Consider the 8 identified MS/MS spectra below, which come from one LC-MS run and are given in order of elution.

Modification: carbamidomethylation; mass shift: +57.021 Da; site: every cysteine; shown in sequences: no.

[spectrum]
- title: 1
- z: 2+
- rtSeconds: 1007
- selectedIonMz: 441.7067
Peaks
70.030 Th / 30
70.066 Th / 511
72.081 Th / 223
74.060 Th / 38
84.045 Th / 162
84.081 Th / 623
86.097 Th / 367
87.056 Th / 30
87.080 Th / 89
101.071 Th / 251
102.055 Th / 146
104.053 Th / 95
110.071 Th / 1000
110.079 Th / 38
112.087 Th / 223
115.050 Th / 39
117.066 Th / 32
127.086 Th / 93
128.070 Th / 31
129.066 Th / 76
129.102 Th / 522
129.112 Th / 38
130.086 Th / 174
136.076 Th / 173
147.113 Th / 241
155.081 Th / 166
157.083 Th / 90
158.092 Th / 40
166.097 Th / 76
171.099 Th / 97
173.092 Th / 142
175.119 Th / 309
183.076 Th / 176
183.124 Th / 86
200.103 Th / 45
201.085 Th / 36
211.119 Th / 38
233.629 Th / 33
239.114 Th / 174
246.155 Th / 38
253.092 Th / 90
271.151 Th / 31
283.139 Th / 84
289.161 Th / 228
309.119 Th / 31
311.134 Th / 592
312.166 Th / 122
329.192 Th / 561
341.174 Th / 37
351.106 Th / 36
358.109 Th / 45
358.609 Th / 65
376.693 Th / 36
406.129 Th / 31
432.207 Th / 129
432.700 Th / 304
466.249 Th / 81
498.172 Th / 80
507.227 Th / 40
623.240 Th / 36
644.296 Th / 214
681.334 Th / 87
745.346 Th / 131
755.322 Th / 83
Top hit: HTGEEPGR, high
Mass error: -0.3 ppm
Neutral mass: 881.399 Da
Interpreted peaks:
175.119  y1
329.192  y3
644.296  y6
745.346  y7
239.114  b2
158.092  y1-NH3
312.166  y3-NH3
211.119  a2
432.700  precursor-H2O 2+
70.066  imm. P
74.060  imm. T
84.045  imm. E-H2O
102.055  imm. E
110.071  imm. H
112.087  imm. R-NH3
129.112  imm. R

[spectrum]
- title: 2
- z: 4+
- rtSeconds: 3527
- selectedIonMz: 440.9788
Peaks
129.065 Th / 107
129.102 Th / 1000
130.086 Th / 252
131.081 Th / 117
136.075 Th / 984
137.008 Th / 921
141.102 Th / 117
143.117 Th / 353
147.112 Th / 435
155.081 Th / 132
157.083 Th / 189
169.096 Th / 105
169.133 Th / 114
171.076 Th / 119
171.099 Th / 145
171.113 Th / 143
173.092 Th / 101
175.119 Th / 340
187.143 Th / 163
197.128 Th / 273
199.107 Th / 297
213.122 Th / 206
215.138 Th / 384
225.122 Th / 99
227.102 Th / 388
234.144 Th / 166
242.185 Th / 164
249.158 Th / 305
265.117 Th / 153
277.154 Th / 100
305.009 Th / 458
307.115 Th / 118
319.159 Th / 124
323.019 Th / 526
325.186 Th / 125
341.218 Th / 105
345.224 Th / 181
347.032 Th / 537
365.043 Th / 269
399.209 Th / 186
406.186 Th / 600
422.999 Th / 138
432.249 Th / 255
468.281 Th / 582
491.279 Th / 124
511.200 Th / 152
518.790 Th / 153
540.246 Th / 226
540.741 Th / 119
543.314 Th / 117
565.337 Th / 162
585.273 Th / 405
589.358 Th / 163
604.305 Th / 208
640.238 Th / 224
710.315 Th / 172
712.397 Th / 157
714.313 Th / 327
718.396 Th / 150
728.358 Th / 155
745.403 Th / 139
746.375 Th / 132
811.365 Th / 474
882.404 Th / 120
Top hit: KIPEPVQSAPEGESHR, very high
Mass error: +0.4 ppm
Neutral mass: 1759.886 Da
Interpreted peaks:
175.119  y1
399.209  y3
585.273  y5
714.313  y6
811.365  y7
406.186  y7 2+
882.404  y8
242.185  b2
468.281  b4
565.337  b5
540.246  y10-H2O 2+
540.741  y10-NH3 2+
325.186  int(PVQ)

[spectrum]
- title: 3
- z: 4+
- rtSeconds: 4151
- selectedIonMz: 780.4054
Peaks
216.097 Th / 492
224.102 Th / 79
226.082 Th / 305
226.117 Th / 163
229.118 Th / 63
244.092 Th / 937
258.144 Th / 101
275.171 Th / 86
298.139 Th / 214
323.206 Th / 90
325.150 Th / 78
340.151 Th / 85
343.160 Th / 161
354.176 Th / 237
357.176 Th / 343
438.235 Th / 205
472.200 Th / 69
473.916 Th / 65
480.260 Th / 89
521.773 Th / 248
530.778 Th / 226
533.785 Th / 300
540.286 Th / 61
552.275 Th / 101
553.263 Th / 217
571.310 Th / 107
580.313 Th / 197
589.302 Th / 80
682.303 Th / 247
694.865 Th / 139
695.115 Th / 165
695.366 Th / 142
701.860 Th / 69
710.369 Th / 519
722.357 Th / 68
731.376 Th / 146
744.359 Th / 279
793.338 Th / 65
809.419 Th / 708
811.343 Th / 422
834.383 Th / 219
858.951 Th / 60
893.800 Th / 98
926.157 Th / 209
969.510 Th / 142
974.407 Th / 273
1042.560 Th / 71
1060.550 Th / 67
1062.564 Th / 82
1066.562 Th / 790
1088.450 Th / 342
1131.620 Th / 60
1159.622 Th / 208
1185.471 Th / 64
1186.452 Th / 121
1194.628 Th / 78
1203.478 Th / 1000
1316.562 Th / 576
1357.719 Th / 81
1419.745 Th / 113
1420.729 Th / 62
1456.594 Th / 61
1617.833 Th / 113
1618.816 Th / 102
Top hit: GSPTPPGPRPTAGQTVPTPQQPPKPQEQSR, high
Mass error: -1.0 ppm
Neutral mass: 3117.592 Da
Interpreted peaks:
744.359  y6
969.510  y8
1066.562  y9
533.785  y9 2+
1194.628  y10
1419.745  y12
710.369  y12 2+
473.916  y12 3+
1617.833  y14
809.419  y14 2+
858.951  y15 2+
893.800  y25 3+
926.157  y26 3+
343.160  b4
701.860  b15 2+
589.302  y10-NH3 2+
224.102  b3-H2O
325.150  b4-H2O
1420.729  b28-NH3 2+
323.206  int(PPK)
354.176  int(PQQ)
552.275  int(PTPQQ)

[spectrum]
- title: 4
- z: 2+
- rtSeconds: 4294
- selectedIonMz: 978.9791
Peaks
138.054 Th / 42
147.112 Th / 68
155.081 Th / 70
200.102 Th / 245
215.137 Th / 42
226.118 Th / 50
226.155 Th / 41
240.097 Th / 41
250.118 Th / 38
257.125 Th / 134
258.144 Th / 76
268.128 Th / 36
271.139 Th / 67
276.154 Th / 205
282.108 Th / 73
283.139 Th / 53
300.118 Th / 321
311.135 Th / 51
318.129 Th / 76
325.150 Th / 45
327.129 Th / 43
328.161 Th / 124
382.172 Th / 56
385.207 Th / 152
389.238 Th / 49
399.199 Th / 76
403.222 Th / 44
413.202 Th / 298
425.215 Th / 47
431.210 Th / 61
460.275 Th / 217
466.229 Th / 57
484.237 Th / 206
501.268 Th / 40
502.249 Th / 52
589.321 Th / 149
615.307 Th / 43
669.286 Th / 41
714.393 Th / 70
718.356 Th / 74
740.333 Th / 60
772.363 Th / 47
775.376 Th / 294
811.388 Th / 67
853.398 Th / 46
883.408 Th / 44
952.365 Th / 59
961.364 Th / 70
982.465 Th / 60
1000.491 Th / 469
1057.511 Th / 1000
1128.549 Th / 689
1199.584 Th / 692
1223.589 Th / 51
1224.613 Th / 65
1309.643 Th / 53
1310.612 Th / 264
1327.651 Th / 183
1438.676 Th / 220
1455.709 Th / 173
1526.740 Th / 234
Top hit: ESTLAQQAAGPQGEEALEK, very high
Mass error: +0.0 ppm
Neutral mass: 1955.944 Da
Interpreted peaks:
147.112  y1
276.154  y2
389.238  y3
460.275  y4
589.321  y5
718.356  y6
775.376  y7
1000.491  y9
1057.511  y10
1128.549  y11
1199.584  y12
1327.651  y13
1455.709  y14
1526.740  y15
318.129  b3
431.210  b4
502.249  b5
258.144  y2-H2O
1309.643  y13-H2O
1310.612  y13-NH3
1438.676  y14-NH3
300.118  b3-H2O
413.202  b4-H2O
484.237  b5-H2O
811.388  b8-H2O
883.408  b9-NH3
155.081  int(GP)
200.102  int(AQ)
215.137  int(TL)
226.118  int(PQ)
257.125  int(QQ)
271.139  int(QAA)
283.139  int(GPQ)
328.161  int(AQQ)
399.199  int(AQQA)

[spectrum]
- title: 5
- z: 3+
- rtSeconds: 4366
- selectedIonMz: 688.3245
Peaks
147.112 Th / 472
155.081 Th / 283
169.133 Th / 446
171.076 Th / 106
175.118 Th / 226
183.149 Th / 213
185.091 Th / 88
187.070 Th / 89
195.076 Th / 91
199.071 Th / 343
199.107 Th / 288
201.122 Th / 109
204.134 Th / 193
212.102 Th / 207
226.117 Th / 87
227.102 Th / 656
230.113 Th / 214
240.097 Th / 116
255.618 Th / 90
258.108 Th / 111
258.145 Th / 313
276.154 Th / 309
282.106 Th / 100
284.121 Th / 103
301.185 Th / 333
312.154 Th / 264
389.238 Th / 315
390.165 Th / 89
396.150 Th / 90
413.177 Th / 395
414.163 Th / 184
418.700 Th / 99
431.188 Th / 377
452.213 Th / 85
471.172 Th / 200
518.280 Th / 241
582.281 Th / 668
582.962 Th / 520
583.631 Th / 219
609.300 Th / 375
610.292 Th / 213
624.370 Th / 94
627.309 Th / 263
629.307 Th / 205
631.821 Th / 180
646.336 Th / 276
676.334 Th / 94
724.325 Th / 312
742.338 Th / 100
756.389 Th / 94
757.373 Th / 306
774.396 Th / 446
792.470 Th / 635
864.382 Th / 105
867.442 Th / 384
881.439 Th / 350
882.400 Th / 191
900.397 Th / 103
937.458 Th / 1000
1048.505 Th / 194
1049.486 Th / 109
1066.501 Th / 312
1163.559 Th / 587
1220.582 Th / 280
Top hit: QTSGGPVDTGPEYQQELEK, very high
Mass error: +1.2 ppm
Neutral mass: 2061.952 Da
Interpreted peaks:
147.112  y1
276.154  y2
389.238  y3
518.280  y4
646.336  y5
774.396  y6
937.458  y7
1066.501  y8
1163.559  y9
582.281  y9 2+
1220.582  y10
230.113  b2
431.188  b5
627.309  b7
742.338  b8
900.397  b10
258.145  y2-H2O
629.307  y5-NH3
756.389  y6-H2O
757.373  y6-NH3
212.102  b2-H2O
413.177  b5-H2O
414.163  b5-NH3
609.300  b7-H2O
724.325  b8-H2O
882.400  b10-H2O
155.081  int(GP)
199.107  int(PE-CO)
227.102  int(PE)
240.097  int(QE-H2O)
258.108  int(QE)
284.121  int(GPE)
312.154  int(PVD)
390.165  int(PEY)

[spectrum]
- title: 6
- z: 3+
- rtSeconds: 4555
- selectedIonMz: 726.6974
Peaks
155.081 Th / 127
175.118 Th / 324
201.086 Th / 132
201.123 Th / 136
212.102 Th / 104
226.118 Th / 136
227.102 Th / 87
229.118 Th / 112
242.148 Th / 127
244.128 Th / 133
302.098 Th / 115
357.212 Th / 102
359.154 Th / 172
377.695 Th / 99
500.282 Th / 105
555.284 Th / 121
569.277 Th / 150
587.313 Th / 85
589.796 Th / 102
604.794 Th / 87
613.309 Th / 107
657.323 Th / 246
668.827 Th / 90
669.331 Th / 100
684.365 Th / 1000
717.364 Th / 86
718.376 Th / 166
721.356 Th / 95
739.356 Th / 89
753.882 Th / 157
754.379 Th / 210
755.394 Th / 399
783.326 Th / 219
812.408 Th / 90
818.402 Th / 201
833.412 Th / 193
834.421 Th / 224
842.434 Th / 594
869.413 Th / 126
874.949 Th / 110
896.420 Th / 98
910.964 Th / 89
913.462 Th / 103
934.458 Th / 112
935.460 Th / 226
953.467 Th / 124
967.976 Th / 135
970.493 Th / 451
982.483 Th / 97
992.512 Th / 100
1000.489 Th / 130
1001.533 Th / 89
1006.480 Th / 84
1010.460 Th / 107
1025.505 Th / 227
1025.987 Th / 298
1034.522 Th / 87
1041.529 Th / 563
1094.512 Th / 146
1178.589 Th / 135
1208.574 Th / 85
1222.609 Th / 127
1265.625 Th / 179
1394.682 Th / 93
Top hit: KDDALELQSHAQSAPSPVER, very high
Mass error: -0.4 ppm
Neutral mass: 2177.070 Da
Interpreted peaks:
175.118  y1
500.282  y4
587.313  y5
684.365  y6
755.394  y7
842.434  y8
970.493  y9
1041.529  y10
1178.589  y11
589.796  y11 2+
1265.625  y12
753.882  y14 2+
818.402  y15 2+
874.949  y16 2+
967.976  y18 2+
1025.505  y19 2+
244.128  b2
359.154  b3
913.462  b8
1000.489  b9
569.277  b10 2+
1208.574  b11
604.794  b11 2+
668.827  b12 2+
953.467  y9-NH3
226.118  b2-H2O
227.102  b2-NH3
896.420  b8-NH3
982.483  b9-H2O
739.356  b14-NH3 2+
201.123  int(VE-CO)
229.118  int(VE)
242.148  int(LQ)
302.098  int(DDA)
669.331  b12 2+ M+1
754.379  y14 2+ M+1

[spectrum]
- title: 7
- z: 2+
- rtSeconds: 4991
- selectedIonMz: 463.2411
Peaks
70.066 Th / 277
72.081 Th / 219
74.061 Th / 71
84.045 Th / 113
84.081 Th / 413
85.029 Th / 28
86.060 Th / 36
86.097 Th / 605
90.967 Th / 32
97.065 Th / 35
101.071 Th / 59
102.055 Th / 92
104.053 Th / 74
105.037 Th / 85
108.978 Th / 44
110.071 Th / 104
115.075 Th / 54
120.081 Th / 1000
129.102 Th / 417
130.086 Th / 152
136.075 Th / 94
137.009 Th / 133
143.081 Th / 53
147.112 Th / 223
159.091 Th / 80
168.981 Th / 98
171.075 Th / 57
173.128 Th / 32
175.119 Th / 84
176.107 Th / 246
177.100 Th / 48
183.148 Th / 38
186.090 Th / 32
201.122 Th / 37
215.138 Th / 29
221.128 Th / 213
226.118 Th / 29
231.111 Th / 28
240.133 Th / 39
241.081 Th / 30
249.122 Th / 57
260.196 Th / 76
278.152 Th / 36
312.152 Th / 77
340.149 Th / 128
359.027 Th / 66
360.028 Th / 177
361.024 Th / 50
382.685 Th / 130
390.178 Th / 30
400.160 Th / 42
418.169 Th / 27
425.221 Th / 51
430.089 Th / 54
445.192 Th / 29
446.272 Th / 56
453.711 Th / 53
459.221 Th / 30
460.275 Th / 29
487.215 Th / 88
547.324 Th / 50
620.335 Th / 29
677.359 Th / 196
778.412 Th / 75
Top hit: FTGSSWIK, very high
Mass error: -3.1 ppm
Neutral mass: 924.468 Da
Interpreted peaks:
147.112  y1
260.196  y2
446.272  y3
620.335  y5
677.359  y6
778.412  y7
249.122  b2
129.102  y1-H2O
130.086  y1-NH3
231.111  b2-H2O
221.128  a2
278.152  a3
418.169  int(GSSW)
74.061  imm. T
84.081  imm. K-NH3
86.097  imm. L/I
120.081  imm. F
159.091  imm. W

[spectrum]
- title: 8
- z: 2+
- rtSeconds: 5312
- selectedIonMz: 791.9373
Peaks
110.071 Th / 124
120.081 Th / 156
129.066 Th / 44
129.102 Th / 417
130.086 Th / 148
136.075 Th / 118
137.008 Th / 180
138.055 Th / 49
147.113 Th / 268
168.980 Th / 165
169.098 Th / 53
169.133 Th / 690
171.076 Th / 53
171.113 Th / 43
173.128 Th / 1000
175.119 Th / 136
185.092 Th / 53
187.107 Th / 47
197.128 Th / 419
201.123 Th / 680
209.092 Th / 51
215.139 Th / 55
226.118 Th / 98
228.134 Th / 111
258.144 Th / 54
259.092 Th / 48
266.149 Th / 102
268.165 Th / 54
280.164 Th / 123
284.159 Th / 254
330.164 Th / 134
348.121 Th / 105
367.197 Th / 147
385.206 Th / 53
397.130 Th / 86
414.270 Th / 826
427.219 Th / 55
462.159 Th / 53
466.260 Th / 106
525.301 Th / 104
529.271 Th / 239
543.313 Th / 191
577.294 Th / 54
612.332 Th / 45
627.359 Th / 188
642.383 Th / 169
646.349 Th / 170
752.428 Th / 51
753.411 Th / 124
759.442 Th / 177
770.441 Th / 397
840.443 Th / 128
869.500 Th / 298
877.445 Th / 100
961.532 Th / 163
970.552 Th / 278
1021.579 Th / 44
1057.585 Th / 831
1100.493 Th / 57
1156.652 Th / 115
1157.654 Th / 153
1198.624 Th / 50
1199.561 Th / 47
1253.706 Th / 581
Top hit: SLEPVSTVQVEPAVK, very high
Mass error: -0.8 ppm
Neutral mass: 1581.860 Da
Interpreted peaks:
147.113  y1
414.270  y4
543.313  y5
642.383  y6
770.441  y7
869.500  y8
970.552  y9
1057.585  y10
1156.652  y11
1253.706  y12
627.359  y12 2+
201.123  b2
330.164  b3
427.219  b4
129.102  y1-H2O
130.086  y1-NH3
525.301  y5-H2O
752.428  y7-H2O
753.411  y7-NH3
173.128  a2
169.098  int(PA)
169.133  int(PV-CO)
171.113  int(AV)
187.107  int(VS)
197.128  int(PV)
228.134  int(VQ)
266.149  int(PVS-H2O)
268.165  int(PAV)
284.159  int(PVS)
385.206  int(PVST)
612.332  int(PVSTVQ)
1157.654  y11 M+1

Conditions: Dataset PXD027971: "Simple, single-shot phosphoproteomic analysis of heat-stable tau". Species listed for the study: Macaca mulatta and Rattus norvegicus. Sample conditions: material: dorsolateral prefrontal cortex; time: 15.5 years of age; age group: young; extract: heat-stable fraction, total lysate (unenriched). The proteins were cleaved with trypsin. Mass spectrometer: Q Exactive.